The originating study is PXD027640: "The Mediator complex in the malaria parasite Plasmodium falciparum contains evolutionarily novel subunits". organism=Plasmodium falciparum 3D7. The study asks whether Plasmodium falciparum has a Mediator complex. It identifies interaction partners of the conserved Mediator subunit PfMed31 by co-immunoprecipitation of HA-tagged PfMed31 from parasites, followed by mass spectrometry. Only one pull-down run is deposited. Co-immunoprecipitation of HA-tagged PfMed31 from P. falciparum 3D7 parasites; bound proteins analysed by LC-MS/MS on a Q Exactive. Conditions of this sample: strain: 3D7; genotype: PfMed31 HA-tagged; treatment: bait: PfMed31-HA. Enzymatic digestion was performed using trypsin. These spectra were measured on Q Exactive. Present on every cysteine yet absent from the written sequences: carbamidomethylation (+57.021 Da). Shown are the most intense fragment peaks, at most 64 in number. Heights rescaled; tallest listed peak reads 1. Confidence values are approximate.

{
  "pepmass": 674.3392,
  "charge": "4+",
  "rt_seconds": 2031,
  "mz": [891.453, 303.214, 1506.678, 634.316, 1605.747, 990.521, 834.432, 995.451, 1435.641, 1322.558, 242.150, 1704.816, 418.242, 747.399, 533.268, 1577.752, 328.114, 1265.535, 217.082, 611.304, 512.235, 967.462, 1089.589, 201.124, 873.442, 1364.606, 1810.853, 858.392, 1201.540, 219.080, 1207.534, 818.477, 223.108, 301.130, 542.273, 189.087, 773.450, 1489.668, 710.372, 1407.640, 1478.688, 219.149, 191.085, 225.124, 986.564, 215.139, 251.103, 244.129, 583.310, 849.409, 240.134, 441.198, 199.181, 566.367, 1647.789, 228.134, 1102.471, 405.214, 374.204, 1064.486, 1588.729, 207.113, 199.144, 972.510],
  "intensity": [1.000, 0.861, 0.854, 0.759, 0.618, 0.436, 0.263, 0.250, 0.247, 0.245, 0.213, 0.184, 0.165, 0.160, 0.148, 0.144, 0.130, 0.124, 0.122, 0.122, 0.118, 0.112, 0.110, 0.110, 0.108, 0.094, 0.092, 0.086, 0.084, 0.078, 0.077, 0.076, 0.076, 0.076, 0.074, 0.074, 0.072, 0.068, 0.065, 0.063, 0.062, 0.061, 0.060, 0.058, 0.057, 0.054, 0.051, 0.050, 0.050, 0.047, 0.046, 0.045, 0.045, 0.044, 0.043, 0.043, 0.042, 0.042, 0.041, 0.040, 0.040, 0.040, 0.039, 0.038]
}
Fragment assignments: 303.214 -> y2; 418.242 -> y3; 533.268 -> y4; 634.316 -> y5; 747.399 -> y6; 374.204 -> y6++; 834.432 -> y7; 891.453 -> y8; 990.521 -> y9; 1089.589 -> y10; 242.150 -> b2; 405.214 -> b3; 542.273 -> b4; 858.392 -> b7; 995.451 -> b8; 1207.534 -> b10; 1322.558 -> b11; 1435.641 -> b12; 1506.678 -> b13; 1605.747 -> b14; 1704.816 -> b15; 873.442 -> y8-H2O; 972.510 -> y9-H2O; 225.124 -> b2-NH3; 1588.729 -> b14-NH3; 967.462 -> a8; 1407.640 -> a12; 1478.688 -> a13; 1577.752 -> a14; 189.087 -> internal-TD-CO; 199.144 -> internal-VV; 201.124 -> internal-SI; 215.139 -> internal-IT; 217.082 -> internal-TD; 244.129 -> internal-DK; 301.130 -> internal-YH; 328.114 -> internal-PN(+0.98)D; 441.198 -> internal-PN(+0.98)DI; 512.235 -> internal-PN(+0.98)DIA; 611.304 -> internal-PN(+0.98)DIAV
ID: LQYHMANHPN(+0.98)DIAVVVGSITDDKR, 95%
Intensity explained: 85%; Organism: Plasmodium falciparum; Precursor neutral mass: 2693.328 Da; Residues the ladder does not order: L1-Q2, M5-N7, P9-N10, K23-R24